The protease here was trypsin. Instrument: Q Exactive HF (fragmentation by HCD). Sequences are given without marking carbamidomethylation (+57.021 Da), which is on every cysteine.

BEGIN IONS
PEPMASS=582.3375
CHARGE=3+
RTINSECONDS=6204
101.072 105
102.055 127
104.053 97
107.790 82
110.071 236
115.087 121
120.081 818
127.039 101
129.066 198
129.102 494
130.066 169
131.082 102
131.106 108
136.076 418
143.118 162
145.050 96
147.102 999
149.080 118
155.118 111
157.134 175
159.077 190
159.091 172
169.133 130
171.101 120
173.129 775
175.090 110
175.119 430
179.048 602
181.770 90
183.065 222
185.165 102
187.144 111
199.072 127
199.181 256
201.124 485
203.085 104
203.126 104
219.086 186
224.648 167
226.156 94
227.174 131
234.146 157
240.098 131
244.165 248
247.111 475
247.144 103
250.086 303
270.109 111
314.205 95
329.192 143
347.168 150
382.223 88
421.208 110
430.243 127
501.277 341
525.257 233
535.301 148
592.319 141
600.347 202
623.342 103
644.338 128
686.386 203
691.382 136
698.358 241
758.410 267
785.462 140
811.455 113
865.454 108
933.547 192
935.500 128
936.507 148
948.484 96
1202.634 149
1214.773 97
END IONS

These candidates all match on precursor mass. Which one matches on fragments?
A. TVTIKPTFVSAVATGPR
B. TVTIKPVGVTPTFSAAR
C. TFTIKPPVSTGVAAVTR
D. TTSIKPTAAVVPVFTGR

Choose A, TVTIKPTFVSAVATGPR. Matched b and y ions by option: 8 for A, 3 for B, 2 for C and 1 for D.

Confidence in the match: 0.99
Interpreted peaks: 120.081 imm F, 173.129 a2, 201.124 b2, 175.119 y1, 501.277 y5, 758.410 y8, 600.347 y6, 1202.634 y12, 329.192 y3, 430.243 y4, 314.205 internal VTI